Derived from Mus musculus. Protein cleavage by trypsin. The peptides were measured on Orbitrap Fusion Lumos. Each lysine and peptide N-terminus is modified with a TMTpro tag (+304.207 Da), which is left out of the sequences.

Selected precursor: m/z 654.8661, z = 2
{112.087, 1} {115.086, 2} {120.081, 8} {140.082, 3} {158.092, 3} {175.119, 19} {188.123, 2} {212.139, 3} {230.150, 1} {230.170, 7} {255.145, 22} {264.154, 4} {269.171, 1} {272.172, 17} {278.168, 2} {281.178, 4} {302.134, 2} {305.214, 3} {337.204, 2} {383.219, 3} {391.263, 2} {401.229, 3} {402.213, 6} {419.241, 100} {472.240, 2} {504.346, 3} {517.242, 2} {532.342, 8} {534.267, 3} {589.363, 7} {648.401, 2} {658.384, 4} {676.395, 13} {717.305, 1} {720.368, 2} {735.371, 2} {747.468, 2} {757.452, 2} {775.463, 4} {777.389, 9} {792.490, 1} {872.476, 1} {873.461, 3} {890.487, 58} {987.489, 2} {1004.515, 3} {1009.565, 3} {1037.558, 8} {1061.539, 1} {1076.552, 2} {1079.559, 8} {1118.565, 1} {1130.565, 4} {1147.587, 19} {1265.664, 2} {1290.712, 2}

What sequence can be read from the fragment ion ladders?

The precursor is at m/z 654.8661, its charge is 2+, and its neutral mass is 1307.718 Da.

Reading from the C-terminal end, the y series starts at water plus a proton (19.018):
y1 175.119: +156.101 = R
y2 272.172: +97.053 = P
y3 419.241: +147.069 = F
y4 534.267: +115.026 = D
y6 720.368: +186.101 = a gap that fits S + V (order open)
y7 777.389: +57.021 = G
Remainder from the last y ion to MH+: 531.34 = a gap that fits A + R, or L/I + N, or Q + V, after taking off the terminal +304.21 (order open)

b ladder, starting at 1.007 for a proton, read from the N-terminus:
b2 532.342: +531.335 = a gap that fits A + R, or L/I + N, or Q + V, after taking off the terminal +304.21 (order open)
b3 589.363: +57.021 = G
b4 676.395: +87.032 = S
b5 775.463: +99.068 = V
b6 890.487: +115.024 = D
b7 1037.558: +147.071 = F
From the end of the b ladder to the whole peptide (MH+, less water): 253.16 = a gap that fits P + R (order open)

Combined: (531.335 Da)GSVDFPR. These steps give only the mass of each gap.

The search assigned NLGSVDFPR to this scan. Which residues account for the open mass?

(+304.21)-NL accounts for the 531.335 gap (calc. 531.334).
Whole peptide: calculated 1307.716 Da, measured 1307.718.

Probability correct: 95%
Peak labels:
mz,ion
112.087,imm R-NH3
120.081,imm F
158.092,y1-NH3
175.119,y1
255.145,y2-NH3
272.172,y2
302.134,SVD internal
305.214,tag ion
391.263,a1
401.229,y3-H2O
402.213,y3-NH3
419.241,y3
504.346,a2
517.242,y4-NH3
532.342,b2
534.267,y4
589.363,b3
648.401,a4
658.384,b4-H2O
676.395,b4
720.368,y6
747.468,a5
757.452,b5-H2O
775.463,b5
777.389,y7
872.476,b6-H2O
873.461,b6-NH3
890.487,b6
1009.565,a7
1037.558,b7